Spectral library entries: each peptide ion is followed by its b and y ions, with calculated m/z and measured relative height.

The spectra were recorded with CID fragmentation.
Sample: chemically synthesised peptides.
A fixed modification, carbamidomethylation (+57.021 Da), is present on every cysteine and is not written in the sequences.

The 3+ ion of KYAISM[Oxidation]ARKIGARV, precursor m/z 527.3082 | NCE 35
[173.116,4] (y(3)^2);
[258.169,2] (y(5)^2);
[274.187,8] (y(2));
[282.163,1] (b(5)^2);
[292.166,18] (b(2));
[322.216,2] (y(6)^2);
[345.224,6] (y(3));
[363.203,7] (b(3));
[400.267,3] (y(7)^2);
[402.246,8] (y(4));
[435.785,7] (y(8)^2);
[469.250,24] (b(8)^2);
[476.287,15] (b(4));
[509.303,101] (y(9)^2);
[515.330,36] (y(5));
[533.297,1] (b(9)^2);
[552.819,86] (y(10)^2);
[563.319,17] (b(5));
[589.839,4] (b(10)^2);
[609.361,62] (y(11)^2);
[618.350,1] (b(11)^2);
[643.425,7] (y(6));
[644.880,290] (y(12)^2);
[653.869,3] (b(12)^2);
[710.354,5] (b(6));
[726.411,999] (y(13)^2);
[731.919,37] (b(13)^2);
[781.391,1] (b(7));
[799.526,1] (y(7));
[937.492,3] (b(8));
[1065.587,1] (b(9));
[1178.671,1] (b(10))

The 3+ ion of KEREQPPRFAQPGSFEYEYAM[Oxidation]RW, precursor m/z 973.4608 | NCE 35
[336.177,7] (b(5)^2);
[361.198,35] (y(2));
[414.246,69] (b(3));
[433.230,5] (b(7)^2);
[436.192,4] (y(6)^2);
[508.234,22] (y(3));
[511.281,100] (b(8)^2);
[543.289,184] (b(4));
[579.271,14] (y(4));
[582.245,7] (y(8)^2);
[584.815,41] (b(9)^2);
[620.333,104] (b(10)^2);
[655.779,19] (y(9)^2);
[671.347,195] (b(5));
[684.363,258] (b(11)^2);
[699.295,14] (y(10)^2);
[732.889,15] (b(12)^2);
[742.334,166] (y(5));
[761.400,54] (b(13)^2);
[768.400,23] (b(6));
[776.332,45] (y(12)^2);
[804.916,139] (b(14)^2);
[840.362,23] (y(13)^2);
[865.453,43] (b(7));
[871.377,85] (y(6));
[875.880,107] (y(14)^2);
[878.450,218] (b(15)^2);
[942.971,393] (b(16)^2);
[949.414,24] (y(15)^2);
[1021.554,16] (b(8));
[1024.503,72] (b(17)^2);
[1027.465,12] (y(16)^2);
[1034.440,164] (y(7));
[1075.991,42] (y(17)^2);
[1089.024,999] (b(18)^2);
[1124.518,194] (y(18)^2);
[1163.483,33] (y(8));
[1168.622,15] (b(9));
[1170.556,177] (b(19)^2);
[1188.547,114] (y(19)^2);
[1206.074,245] (b(20)^2);
[1239.659,36] (b(10));
[1253.068,146] (y(20)^2);
[1279.592,21] (b(21)^2);
[1310.551,28] (y(9));
[1367.718,9] (b(11));
[1395.640,6] (y(22)^2);
[1397.583,16] (y(10));
[1454.604,16] (y(11));
[1464.771,5] (b(12));
[1521.792,2] (b(13));
[1551.657,74] (y(12));
[1679.716,4] (y(13));
[1750.753,7] (y(14));
[1755.893,1] (b(15));
[1884.935,1] (b(16));
[1897.821,11] (y(15))

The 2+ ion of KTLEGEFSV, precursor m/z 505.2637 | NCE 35
[205.118,356] (y(2));
[230.150,32] (b(2));
[329.674,2] (b(6)^2);
[343.234,150] (b(3));
[352.187,424] (y(3));
[403.208,24] (b(7)^2);
[446.724,520] (b(8)^2);
[472.277,471] (b(4));
[481.229,50] (y(4));
[529.298,54] (b(5));
[538.251,335] (y(5));
[658.341,584] (b(6));
[667.293,167] (y(6));
[780.377,67] (y(7));
[805.409,809] (b(7));
[881.425,7] (y(8));
[892.441,999] (b(8))

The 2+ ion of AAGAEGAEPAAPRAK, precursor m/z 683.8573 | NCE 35
[200.103,5] (b(3));
[218.150,4] (y(2));
[271.140,23] (b(4));
[374.251,8] (y(3));
[400.183,47] (b(5));
[420.240,3] (y(8)^2);
[455.759,3] (y(9)^2);
[457.204,26] (b(6));
[471.304,389] (y(4));
[484.270,37] (y(10)^2);
[528.241,63] (b(7));
[542.341,86] (y(5));
[548.791,61] (y(11)^2);
[575.286,5] (b(13)^2);
[584.309,39] (y(12)^2);
[610.805,13] (b(14)^2);
[612.820,159] (y(13)^2);
[613.378,80] (y(6));
[648.339,38] (y(14)^2);
[657.284,227] (b(8));
[710.431,999] (y(7));
[754.337,18] (b(9));
[825.374,52] (b(10));
[839.473,260] (y(8));
[896.411,205] (b(11));
[910.510,86] (y(9));
[967.532,304] (y(10));
[993.464,2] (b(12));
[1096.575,86] (y(11));
[1149.565,11] (b(13));
[1167.612,5] (y(12));
[1220.602,21] (b(14));
[1224.633,14] (y(13))

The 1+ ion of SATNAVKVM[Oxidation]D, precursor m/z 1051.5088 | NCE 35
[380.149,17] (y(3));
[445.204,39] (b(5));
[508.244,295] (y(4));
[544.273,246] (b(6));
[607.312,103] (y(5));
[672.367,80] (b(7));
[678.349,125] (y(6));
[771.436,999] (b(8));
[893.440,97] (y(8));
[918.471,300] (b(9));
[964.477,18] (y(9))

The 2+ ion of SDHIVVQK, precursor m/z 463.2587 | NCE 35
[147.113,46] (y(1));
[203.066,14] (b(2));
[227.108,10] (b(4)^2);
[237.158,6] (y(4)^2);
[275.171,46] (y(2));
[326.177,13] (b(6)^2);
[340.125,175] (b(3));
[362.229,999] (y(6)^2);
[374.240,120] (y(3));
[390.206,4] (b(7)^2);
[419.743,81] (y(7)^2);
[453.209,351] (b(4));
[473.308,243] (y(4));
[552.278,157] (b(5));
[586.392,298] (y(5));
[651.346,154] (b(6));
[723.451,86] (y(6));
[779.405,127] (b(7))

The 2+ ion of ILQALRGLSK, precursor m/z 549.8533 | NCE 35
[227.175,175] (b(2));
[234.145,186] (y(2));
[280.679,4] (y(5)^2);
[337.221,12] (y(6)^2);
[347.229,18] (y(3));
[348.232,6] (b(6)^2);
[355.234,141] (b(3));
[404.250,167] (y(4));
[426.271,81] (b(4));
[433.285,12] (b(8)^2);
[436.769,999] (y(8)^2);
[476.801,32] (b(9)^2);
[493.311,690] (y(9)^2);
[539.355,24] (b(5));
[560.352,190] (y(5));
[673.436,308] (y(6));
[695.456,205] (b(6));
[744.473,817] (y(7));
[752.478,59] (b(7));
[865.562,652] (b(8));
[872.531,975] (y(8));
[952.594,409] (b(9));
[985.615,63] (y(9))

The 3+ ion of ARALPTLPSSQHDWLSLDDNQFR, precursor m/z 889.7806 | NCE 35
[299.183,22] (b(3));
[322.187,41] (y(2));
[362.229,23] (b(7)^2);
[412.267,68] (b(4));
[450.246,30] (y(3));
[454.217,58] (y(7)^2);
[454.272,58] (b(9)^2);
[509.319,69] (b(5));
[554.275,69] (y(9)^2);
[564.289,205] (y(4));
[610.367,128] (b(6));
[630.346,141] (b(12)^2);
[647.315,76] (y(10)^2);
[679.316,258] (y(5));
[687.860,315] (b(13)^2);
[723.451,386] (b(7));
[773.358,327] (y(12)^2);
[780.900,303] (b(14)^2);
[794.343,367] (y(6));
[820.504,213] (b(8));
[837.387,470] (y(13)^2);
[837.442,470] (b(15)^2);
[880.903,999] (y(14)^2);
[880.958,999] (b(16)^2);
[907.427,162] (y(7));
[907.536,162] (b(9));
[924.419,77] (y(15)^2);
[937.500,110] (b(17)^2);
[972.945,128] (y(16)^2);
[994.459,442] (y(8));
[994.568,442] (b(10));
[1029.487,71] (y(17)^2);
[1052.526,166] (b(19)^2);
[1107.543,194] (y(9));
[1109.548,125] (b(20)^2);
[1122.627,105] (b(11));
[1128.538,92] (y(19)^2);
[1173.577,57] (b(21)^2);
[1220.598,134] (y(21)^2);
[1247.111,118] (b(22)^2);
[1259.686,76] (b(12));
[1293.622,197] (y(10));
[1298.649,20] (y(22)^2);
[1374.712,25] (b(13));
[1408.649,76] (y(11));
[1545.708,50] (y(12));
[1560.792,17] (b(14));
[1760.799,3] (y(14));
[1760.908,3] (b(16))

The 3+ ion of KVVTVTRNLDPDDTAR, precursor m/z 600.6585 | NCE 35
[175.119,4] (y(1));
[228.171,18] (b(2));
[246.156,1] (y(2));
[264.181,2] (b(5)^2);
[289.132,4] (y(5)^2);
[314.705,1] (b(6)^2);
[327.239,17] (b(3));
[337.659,40] (y(6)^2);
[347.204,82] (y(3));
[395.172,7] (y(7)^2);
[428.287,6] (b(4));
[449.777,13] (b(8)^2);
[462.231,67] (y(4));
[506.319,38] (b(9)^2);
[508.736,2] (y(9)^2);
[527.355,20] (b(5));
[563.833,321] (b(10)^2);
[577.258,17] (y(5));
[586.786,11] (y(10)^2);
[612.359,2] (b(11)^2);
[628.403,9] (b(6));
[637.310,83] (y(11)^2);
[669.872,37] (b(12)^2);
[674.310,537] (y(6));
[686.844,95] (y(12)^2);
[727.386,75] (b(13)^2);
[737.368,317] (y(13)^2);
[777.910,29] (b(14)^2);
[784.504,5] (b(7));
[786.902,999] (y(14)^2);
[789.337,45] (y(7));
[813.428,15] (b(15)^2);
[836.437,767] (y(15)^2);
[898.547,1] (b(8));
[902.421,7] (y(8));
[1011.631,4] (b(9));
[1016.464,7] (y(9));
[1126.658,13] (b(10))

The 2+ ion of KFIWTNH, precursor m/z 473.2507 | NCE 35
[156.077,161] (y(1));
[270.120,51] (y(2));
[276.171,127] (b(2));
[279.127,1] (y(4)^2);
[288.171,3] (b(4)^2);
[338.694,2] (b(5)^2);
[371.167,223] (y(3));
[389.255,152] (b(3));
[409.203,14] (y(6)^2);
[557.247,439] (y(4));
[575.334,83] (b(4));
[670.331,609] (y(5));
[676.382,28] (b(5));
[790.425,130] (b(6));
[817.399,999] (y(6))

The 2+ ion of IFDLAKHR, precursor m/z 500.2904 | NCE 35
[175.119,208] (y(1));
[256.159,41] (y(4)^2);
[261.160,148] (b(2));
[312.178,879] (y(2));
[344.705,1] (b(6)^2);
[370.214,619] (y(6)^2);
[376.187,564] (b(3));
[413.235,63] (b(7)^2);
[440.273,398] (y(3));
[443.748,999] (y(7)^2);
[489.271,61] (b(4));
[511.310,553] (y(4));
[560.308,287] (b(5));
[624.394,404] (y(5));
[688.403,103] (b(6));
[739.421,978] (y(6));
[825.462,28] (b(7));
[886.489,84] (y(7))